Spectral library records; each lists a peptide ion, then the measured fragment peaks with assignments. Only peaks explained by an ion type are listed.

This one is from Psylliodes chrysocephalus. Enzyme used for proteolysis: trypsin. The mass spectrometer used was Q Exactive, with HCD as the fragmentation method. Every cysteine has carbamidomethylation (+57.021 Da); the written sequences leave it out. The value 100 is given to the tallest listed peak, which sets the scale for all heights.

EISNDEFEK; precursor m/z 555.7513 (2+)
84.045	7	imm. E-H2O
84.081	9	imm. K-NH3
86.097	27	imm. L/I
88.040	3	imm. D
129.102	18	y1-H2O
130.086	12	y1-NH3
147.113	30	y1
202.082	11	internal SN
215.139	100	a2
225.122	14	b2-H2O
230.077	3	internal ND
243.134	11	b2
258.143	9	y2-H2O
276.154	12	y2
312.154	11	b3-H2O
317.107	4	internal SND
423.223	22	y3
426.173	3	y7-NH3²⁺
446.149	3	internal SNDE
534.251	3	y4-H2O
552.263	12	y4
667.292	19	y5
764.316	3	y6-NH3
781.330	12	y6
851.332	8	y7-NH3
868.369	59	y7
Posterior probability: 99%

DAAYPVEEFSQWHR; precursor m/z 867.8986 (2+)
120.081	4	imm. F
136.076	29	imm. Y
159.076	10	a2
169.133	14	internal PV-CO
175.119	10	y1
187.071	44	b2
197.129	9	internal PV
258.108	100	b3
261.122	3	internal YP
312.180	8	y2
326.172	9	internal PVE
393.175	7	a4
421.171	8	b4
455.214	6	internal PVEE
498.260	6	y3
559.751	4	y8²⁺
609.287	5	y9²⁺
626.313	5	y4
648.810	4	y10-H2O²⁺
657.815	69	y10²⁺
713.348	11	y5
739.346	20	y11²⁺
860.416	13	y6
989.457	14	y7
1118.501	25	y8
1217.566	11	y9
1297.594	5	y10-NH3
1314.622	97	y10
1477.677	4	y11
Posterior probability: 99%

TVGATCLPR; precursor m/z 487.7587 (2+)
72.081	17	imm. V
86.097	34	imm. L/I
173.128	100	a2
201.123	31	b2
258.145	10	b3
272.172	7	y2
479.245	7	p-NH3²⁺
646.334	10	y5
774.392	48	y7
Posterior probability: 98%

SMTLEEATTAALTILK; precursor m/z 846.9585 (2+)
129.102	20	y1-H2O
143.082	28	internal AA
147.113	21	y1
187.144	48	internal TL-CO
191.085	45	a2
215.139	45	internal TL
219.080	52	b2
243.133	21	internal LE
259.092	15	internal EE
260.197	24	y2
292.129	13	a3
302.116	90	b3-H2O
320.127	100	b3
344.181	21	internal TLE
373.281	20	y3
415.201	45	b4-H2O
433.214	13	b4
474.329	36	y4
544.245	21	b5-H2O
587.411	19	y5
658.451	30	y6
729.492	30	y7
830.538	40	y8
931.583	73	y9
1002.621	74	y10
1113.661	13	y11-H2O
1131.662	80	y11
1242.688	15	y12-H2O
1260.704	72	y12
1373.786	22	y13
1474.832	12	y14
Posterior probability: 99%